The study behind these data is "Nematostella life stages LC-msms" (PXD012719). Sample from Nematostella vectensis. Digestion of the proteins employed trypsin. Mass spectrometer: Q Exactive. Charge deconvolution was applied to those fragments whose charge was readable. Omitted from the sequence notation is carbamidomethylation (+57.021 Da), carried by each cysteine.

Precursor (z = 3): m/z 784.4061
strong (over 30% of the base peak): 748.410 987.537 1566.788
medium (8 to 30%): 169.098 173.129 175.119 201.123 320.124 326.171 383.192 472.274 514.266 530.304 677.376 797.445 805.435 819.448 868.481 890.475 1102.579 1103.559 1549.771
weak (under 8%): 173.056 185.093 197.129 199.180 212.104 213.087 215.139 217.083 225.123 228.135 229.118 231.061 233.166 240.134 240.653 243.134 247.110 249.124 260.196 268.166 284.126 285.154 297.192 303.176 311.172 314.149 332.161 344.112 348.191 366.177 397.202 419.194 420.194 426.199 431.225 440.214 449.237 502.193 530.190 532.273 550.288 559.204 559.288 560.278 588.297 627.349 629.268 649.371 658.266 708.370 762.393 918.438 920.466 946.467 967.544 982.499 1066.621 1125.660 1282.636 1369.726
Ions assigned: [(175.119, "y1"), (303.176, "y2"), (530.304, "y4"), (677.376, "y5"), (748.410, "y6"), (819.448, "y7"), (890.475, "y8"), (987.537, "y9"), (1102.579, "y10"), (1369.726, "y13"), (201.123, "b2"), (348.191, "b3"), (449.237, "b4"), (550.288, "b5"), (982.499, "b9"), (431.225, "b4-H2O"), (532.273, "b5-H2O"), (173.129, "a2"), (169.098, "internal PA"), (185.093, "internal DP-CO"), (197.129, "internal TI-H2O"), (212.104, "internal GPG"), (213.087, "internal DP"), (215.139, "internal TI"), (228.135, "internal NI"), (229.118, "internal ID"), (240.134, "internal PAA"), (249.124, "internal FT"), (268.166, "internal PGI"), (284.126, "internal DPA"), (311.172, "internal PAAA"), (320.124, "internal DFG"), (326.171, "internal IDP"), (383.192, "internal PGID")]
What it could be: {"SLFTTIDFGPGIDPAAAFNIQR": "firm, 99%"}
Modified residues: none | Monoisotopic mass: 2350.1957 Da | Intensity explained: 59% | Bond coverage: 14 of 21 | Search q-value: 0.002 | Taxon: Nematostella vectensis | Measured neutral mass: 2350.196 Da | Termini: one end was not made by the enzyme